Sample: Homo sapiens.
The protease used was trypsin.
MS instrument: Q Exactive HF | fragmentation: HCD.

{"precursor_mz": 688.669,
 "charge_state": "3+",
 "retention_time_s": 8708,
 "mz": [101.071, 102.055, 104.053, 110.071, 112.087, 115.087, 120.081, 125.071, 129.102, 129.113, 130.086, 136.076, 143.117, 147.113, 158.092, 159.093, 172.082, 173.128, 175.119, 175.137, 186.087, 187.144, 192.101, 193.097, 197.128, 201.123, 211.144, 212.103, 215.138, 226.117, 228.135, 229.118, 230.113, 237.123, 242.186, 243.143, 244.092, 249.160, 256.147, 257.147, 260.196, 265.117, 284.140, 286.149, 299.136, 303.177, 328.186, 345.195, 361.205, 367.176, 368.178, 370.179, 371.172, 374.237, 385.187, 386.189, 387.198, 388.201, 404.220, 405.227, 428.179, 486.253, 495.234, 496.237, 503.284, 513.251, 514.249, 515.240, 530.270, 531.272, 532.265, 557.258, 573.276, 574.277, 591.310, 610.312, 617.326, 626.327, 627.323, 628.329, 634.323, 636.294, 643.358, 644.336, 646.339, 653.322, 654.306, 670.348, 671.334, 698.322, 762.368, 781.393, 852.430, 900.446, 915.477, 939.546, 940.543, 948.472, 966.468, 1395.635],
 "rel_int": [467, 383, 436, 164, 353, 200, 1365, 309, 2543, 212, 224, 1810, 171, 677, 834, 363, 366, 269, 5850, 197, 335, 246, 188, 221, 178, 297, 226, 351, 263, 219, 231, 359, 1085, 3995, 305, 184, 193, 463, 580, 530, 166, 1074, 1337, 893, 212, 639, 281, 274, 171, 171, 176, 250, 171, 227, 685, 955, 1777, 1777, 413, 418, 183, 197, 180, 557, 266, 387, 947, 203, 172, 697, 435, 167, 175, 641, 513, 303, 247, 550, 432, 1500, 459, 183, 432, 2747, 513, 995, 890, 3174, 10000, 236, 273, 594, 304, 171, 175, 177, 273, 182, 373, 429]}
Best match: TYYLKPSNMNAFMENLK
Probability correct: 0.99
PTMs: none
Theoretical neutral mass: 2062.9856 Da
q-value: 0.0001
Organism: Homo sapiens
Assigned peaks: 102.055 immonium E; 104.053 immonium M; 120.081 immonium F; 129.102 y1-H2O; 130.086 y1-NH3; 136.076 immonium Y; 147.113 y1; 237.123 a2; 242.186 y2-H2O; 243.143 y4-H2O++; 260.196 y2; 265.117 b2; 374.237 y3; 428.179 b3; 486.253 y4-NH3; 503.284 y4; 634.323 y5; 698.322 y12++; 762.368 y13++; 781.393 y6; 852.430 y7; 900.446 y15++; 948.472 y8-H2O; 966.468 y8; 1395.635 y12